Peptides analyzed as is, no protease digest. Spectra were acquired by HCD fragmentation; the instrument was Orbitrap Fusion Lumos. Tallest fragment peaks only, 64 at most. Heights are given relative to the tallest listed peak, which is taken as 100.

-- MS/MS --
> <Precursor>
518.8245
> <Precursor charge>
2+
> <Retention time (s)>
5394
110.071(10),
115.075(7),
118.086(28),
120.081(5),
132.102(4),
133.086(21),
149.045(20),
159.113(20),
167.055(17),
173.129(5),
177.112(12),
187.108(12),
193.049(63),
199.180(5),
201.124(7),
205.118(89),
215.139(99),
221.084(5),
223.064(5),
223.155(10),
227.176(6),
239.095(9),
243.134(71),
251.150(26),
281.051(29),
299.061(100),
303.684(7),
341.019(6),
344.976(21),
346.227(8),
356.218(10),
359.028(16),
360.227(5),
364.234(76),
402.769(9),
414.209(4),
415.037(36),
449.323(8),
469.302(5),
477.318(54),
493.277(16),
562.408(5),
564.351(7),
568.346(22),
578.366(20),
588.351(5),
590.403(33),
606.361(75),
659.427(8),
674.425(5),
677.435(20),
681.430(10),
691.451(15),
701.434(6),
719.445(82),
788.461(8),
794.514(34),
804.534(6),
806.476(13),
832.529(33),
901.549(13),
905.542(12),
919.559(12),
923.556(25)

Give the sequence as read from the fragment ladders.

Neutral mass 1035.634 Da (precursor m/z 518.8245, 2+).

y series (read from the C-terminus; start 19.018, water plus a proton):
y1 118.086: +99.068 = V
y2 205.118: +87.032 = S
y 568.346: +363.228 = a gap (residues unknown)
y 681.430: +113.084 = L/I
y 794.514: +113.084 = L/I
y 923.556: +129.042 = E
MH+ exceeds the last y ion by 113.09, corresponding to L/I

b series | from N-terminus | start H+ (1.007):
b2 243.134: +242.127 = a gap that fits E + L/I, or K + N (order open)
b3 356.218: +113.084 = L/I
b4 469.302: +113.084 = L/I
b5 606.361: +137.059 = H
b6 719.445: +113.084 = L/I
b7 832.529: +113.084 = L/I
b8 919.559: +87.030 = S
Subtract the last b ion from the whole peptide (MH+, less water): 99.07 = V

Answer: the peptide is LELLHILSV, with calculated mass 1035.633 Da. The mass differences alone cannot distinguish L from I.

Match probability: 0.99
Ions assigned: {"118.086": "y1", "205.118": "y2", "568.346": "y5", "681.430": "y6", "794.514": "y7", "923.556": "y8", "243.134": "b2", "356.218": "b3", "469.302": "b4", "606.361": "b5", "303.684": "b5++", "719.445": "b6", "360.227": "b6++", "832.529": "b7", "919.559": "b8", "187.108": "y2-H2O", "905.542": "y8-H2O", "588.351": "b5-H2O", "701.434": "b6-H2O", "901.549": "b8-H2O", "215.139": "a2", "578.366": "a5", "691.451": "a6", "804.534": "a7", "173.129": "int(LS-CO)", "199.180": "int(LL-CO)", "201.124": "int(LS)", "223.155": "int(LH-CO)", "227.176": "int(LL)", "251.150": "int(LH)", "364.234": "int(LLH)", "477.318": "int(LLHI)", "493.277": "int(ELLH)", "110.071": "imm H"}